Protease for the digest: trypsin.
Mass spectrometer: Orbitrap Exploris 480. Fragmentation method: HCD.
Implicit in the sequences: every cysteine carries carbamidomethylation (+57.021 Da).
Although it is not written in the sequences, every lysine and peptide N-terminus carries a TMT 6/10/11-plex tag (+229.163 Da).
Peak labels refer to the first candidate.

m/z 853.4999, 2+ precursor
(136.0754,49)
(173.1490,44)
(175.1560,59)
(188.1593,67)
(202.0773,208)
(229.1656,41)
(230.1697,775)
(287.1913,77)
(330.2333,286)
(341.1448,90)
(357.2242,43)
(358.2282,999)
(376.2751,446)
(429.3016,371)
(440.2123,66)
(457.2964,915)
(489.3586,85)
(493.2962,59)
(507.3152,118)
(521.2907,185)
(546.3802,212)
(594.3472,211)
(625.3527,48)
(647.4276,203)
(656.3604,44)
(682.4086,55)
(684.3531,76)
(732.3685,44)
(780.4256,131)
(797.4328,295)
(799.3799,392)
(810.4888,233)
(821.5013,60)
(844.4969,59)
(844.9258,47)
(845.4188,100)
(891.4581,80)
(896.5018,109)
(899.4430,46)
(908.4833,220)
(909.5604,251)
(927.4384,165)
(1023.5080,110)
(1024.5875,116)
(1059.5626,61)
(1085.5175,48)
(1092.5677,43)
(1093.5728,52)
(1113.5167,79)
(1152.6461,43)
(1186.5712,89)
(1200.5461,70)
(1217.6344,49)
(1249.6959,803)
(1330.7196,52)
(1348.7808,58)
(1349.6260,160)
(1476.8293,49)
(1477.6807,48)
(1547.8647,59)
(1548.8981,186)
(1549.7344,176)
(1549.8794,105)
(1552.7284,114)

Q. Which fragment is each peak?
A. 136.08: immonium Y, 230.17: cleaved tag, 287.19: b1, 330.23: a2, 341.14: internal PQD, 358.23: b2, 376.28: y1, 429.30: a3, 440.21: internal VPQD, 457.30: b3, 489.36: y2, 546.38: y3, 625.35: y9++, 647.43: y4, 682.41: b5, 797.43: b6, 810.49: y5, 844.50: prec-H2O++, 896.50: b7, 909.56: y6, 1024.59: y7, 1059.56: b8, 1152.65: y8, 1217.63: b10, 1249.70: y9, 1330.72: b11

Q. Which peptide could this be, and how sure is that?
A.
1. GAVPQDVYTGLK - 99%

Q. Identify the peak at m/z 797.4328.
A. The ion at m/z 797.4328 is b6, corresponding to the first 6 residues (GAVPQD), charge 1+.

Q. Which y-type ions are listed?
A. y1, y2, y3, y4, y5, y6, y7, y8 and y9.

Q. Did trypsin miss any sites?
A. No missed sites.